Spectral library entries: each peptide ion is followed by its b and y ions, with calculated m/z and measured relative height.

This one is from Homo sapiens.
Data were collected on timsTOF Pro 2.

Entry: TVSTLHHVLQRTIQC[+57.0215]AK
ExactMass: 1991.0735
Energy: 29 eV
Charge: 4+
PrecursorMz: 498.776
masses: [1216.683, 1117.615, 1004.531, 876.472, 852.970, 802.446, 745.904, 720.371, 677.375, 639.346, 619.323, 608.845, 559.311, 378.181]
heights: [19, 22, 42, 32, 40, 31, 62, 14, 96, 28, 36, 74, 100, 40]
label: ["y10+", "y9+", "y8+", "y7+", "y14++", "y13++", "y12++", "y6+", "y11++", "b6+", "y5+", "y10++", "y9++", "y3+"]

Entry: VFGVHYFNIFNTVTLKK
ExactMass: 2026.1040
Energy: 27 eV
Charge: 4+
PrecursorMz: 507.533
masses: [1224.620, 964.468, 950.567, 803.499, 689.456, 489.340, 482.737, 388.292]
heights: [35, 70, 64, 81, 51, 65, 72, 100]
label: ["b10+", "b8+", "y8+", "y7+", "y6+", "y4+", "b8++", "y3+"]

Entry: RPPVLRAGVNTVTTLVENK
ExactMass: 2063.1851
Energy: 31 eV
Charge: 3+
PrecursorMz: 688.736
masses: [959.547, 954.549, 903.515, 902.526, 838.004, 804.446, 788.470, 731.928, 630.880, 581.346, 563.366, 489.267, 390.198, 261.156]
heights: [60, 49, 58, 36, 63, 39, 55, 77, 100, 53, 62, 46, 73, 69]
label: ["b18++", "y18++", "y8+", "b17++", "b16++", "y7+", "b15++", "b14++", "b12++", "b11++", "b5+", "y4+", "y3+", "y2+"]

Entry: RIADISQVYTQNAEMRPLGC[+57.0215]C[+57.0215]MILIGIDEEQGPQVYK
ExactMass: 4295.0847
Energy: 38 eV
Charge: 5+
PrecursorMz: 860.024
masses: [1496.237, 1475.738, 1411.184, 1362.654, 1354.642, 1275.669, 1232.580, 1192.548, 1152.565, 1077.521, 1046.563, 1044.039, 948.479, 938.970, 883.500, 860.920, 819.436, 784.431, 730.878, 695.360, 691.377, 656.373, 638.338, 634.356, 574.309, 569.341, 474.743, 456.257, 410.222, 409.245, 310.176]
heights: [55, 14, 28, 49, 52, 66, 38, 46, 38, 52, 29, 62, 100, 31, 90, 31, 55, 60, 51, 75, 36, 28, 99, 31, 28, 55, 73, 7, 76, 82, 79]
label: ["b26++", "y13+", "b24++", "y12+", "b23++", "b11+", "b21++", "y10+", "b20++", "y9+", "b9+", "b18++", "y8+", "b16++", "b8+", "b15++", "y7+", "b7+", "b13++", "b12++", "y6+", "b6+", "b11++", "y5+", "b10++", "b5+", "y8++", "b4+", "y7++", "y3+", "y2+"]

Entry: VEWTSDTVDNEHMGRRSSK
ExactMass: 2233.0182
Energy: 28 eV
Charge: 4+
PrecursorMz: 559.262
masses: [1003.461, 910.421, 859.897, 819.352, 816.381, 758.868, 658.810, 601.296, 544.275, 516.245, 411.224, 229.118]
heights: [29, 87, 79, 54, 50, 34, 100, 45, 52, 40, 53, 75]
label: ["y17++", "y16++", "y15++", "b7+", "y14++", "y13++", "y11++", "y10++", "y9++", "b4+", "y7++", "b2+"]

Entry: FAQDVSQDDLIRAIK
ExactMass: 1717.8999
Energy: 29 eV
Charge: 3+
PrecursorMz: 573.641
masses: [1372.743, 1257.716, 1158.648, 1119.495, 1071.616, 1006.411, 943.557, 828.530, 786.904, 786.423, 750.904, 713.503, 686.875, 648.299, 629.362, 600.419, 579.828, 561.267, 536.311, 487.335, 472.282, 462.198, 414.769, 357.255, 347.171, 331.234]
heights: [15, 16, 20, 25, 11, 10, 27, 26, 35, 70, 80, 42, 95, 13, 79, 25, 100, 21, 31, 20, 33, 39, 34, 30, 33, 45]
label: ["y12+", "y11+", "y10+", "b10+", "y9+", "b9+", "y8+", "y7+", "b14++", "y14++", "y13++", "y6+", "y12++", "b6+", "y11++", "y5+", "y10++", "b5+", "y9++", "y4+", "y8++", "b4+", "y7++", "y6++", "b3+", "y3+"]

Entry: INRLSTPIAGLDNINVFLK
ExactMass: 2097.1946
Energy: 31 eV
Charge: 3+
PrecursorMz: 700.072
masses: [1365.749, 1203.673, 1132.636, 1075.615, 1023.595, 966.573, 962.531, 920.010, 895.536, 847.504, 846.476, 796.941, 757.932, 739.920, 733.461, 707.409, 685.399, 683.378, 626.356, 620.377, 602.340, 584.351, 568.843, 566.822, 538.311, 512.301, 506.334, 483.790, 448.272, 424.255, 407.265, 391.730, 343.203]
heights: [22, 32, 29, 14, 25, 29, 64, 36, 31, 24, 38, 54, 59, 20, 17, 42, 34, 50, 35, 73, 39, 40, 58, 60, 55, 67, 42, 45, 66, 46, 47, 100, 51]
label: ["b13+", "y11+", "y10+", "y9+", "b10+", "b9+", "y8+", "b17++", "b8+", "y7+", "b16++", "b15++", "y14++", "b14++", "y6+", "y13++", "b6+", "b13++", "b12++", "y5+", "y11++", "b5+", "b11++", "y10++", "y9++", "b10++", "y4+", "b9++", "b8++", "y7++", "y3+", "b7++", "b6++"]